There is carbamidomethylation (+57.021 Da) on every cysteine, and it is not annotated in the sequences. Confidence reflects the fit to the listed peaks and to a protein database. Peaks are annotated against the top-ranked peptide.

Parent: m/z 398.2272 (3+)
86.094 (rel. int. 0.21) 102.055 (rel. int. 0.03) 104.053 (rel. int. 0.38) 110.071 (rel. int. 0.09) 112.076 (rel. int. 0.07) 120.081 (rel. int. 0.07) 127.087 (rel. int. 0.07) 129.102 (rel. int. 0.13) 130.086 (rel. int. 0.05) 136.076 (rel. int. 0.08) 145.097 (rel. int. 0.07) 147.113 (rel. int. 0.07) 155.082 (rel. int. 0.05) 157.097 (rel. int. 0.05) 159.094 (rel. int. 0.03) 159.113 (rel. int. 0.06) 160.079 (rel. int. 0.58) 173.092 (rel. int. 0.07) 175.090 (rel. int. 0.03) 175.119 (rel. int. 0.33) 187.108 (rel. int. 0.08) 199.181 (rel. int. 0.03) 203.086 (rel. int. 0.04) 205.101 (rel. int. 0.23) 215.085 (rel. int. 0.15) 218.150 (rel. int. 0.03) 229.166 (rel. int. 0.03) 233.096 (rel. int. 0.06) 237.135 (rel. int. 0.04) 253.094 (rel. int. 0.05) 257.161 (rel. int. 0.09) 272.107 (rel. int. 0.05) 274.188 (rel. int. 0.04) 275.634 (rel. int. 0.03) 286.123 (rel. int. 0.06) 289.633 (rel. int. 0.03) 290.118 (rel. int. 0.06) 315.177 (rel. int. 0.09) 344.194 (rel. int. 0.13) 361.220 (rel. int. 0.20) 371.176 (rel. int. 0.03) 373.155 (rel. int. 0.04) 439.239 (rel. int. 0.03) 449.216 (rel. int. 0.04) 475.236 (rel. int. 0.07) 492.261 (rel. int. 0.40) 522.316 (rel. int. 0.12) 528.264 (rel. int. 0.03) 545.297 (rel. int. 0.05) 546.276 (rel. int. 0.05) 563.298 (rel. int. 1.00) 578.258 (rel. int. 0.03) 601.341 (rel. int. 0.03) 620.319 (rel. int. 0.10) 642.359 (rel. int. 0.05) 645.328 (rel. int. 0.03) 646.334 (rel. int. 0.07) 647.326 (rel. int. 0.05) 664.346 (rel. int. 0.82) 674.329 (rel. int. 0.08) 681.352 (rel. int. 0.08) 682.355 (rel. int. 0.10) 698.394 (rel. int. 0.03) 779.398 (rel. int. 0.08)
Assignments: imm L/I = 86.094, imm H = 110.071, y1 = 175.119, y4 = 522.316, y5 = 682.355, y6 = 779.398
First choice: KLATPCPHLR
Confidence in the match: good
Could also be: none
Mods: only the fixed ones; Elemental formula: C52H89N17O13S; Bond coverage: 4 of 9; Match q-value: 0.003
Another precursor seems to contribute: MTAMSVR/2 at m/z 398.20, with b2 = 233.096, y2 = 274.188, y3 = 361.220, y4 = 492.261, y5 = 563.298, y6 = 664.346

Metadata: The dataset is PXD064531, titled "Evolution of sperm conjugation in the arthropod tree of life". Recorded for this sample: organism: Cuerna striata; material: spermatostyles (pooled from several males); extract: SDS-PAGE gel slice, in-gel tryptic digest; fraction: gel slice 3. enzyme=trypsin. Spectra from Orbitrap Fusion Lumos.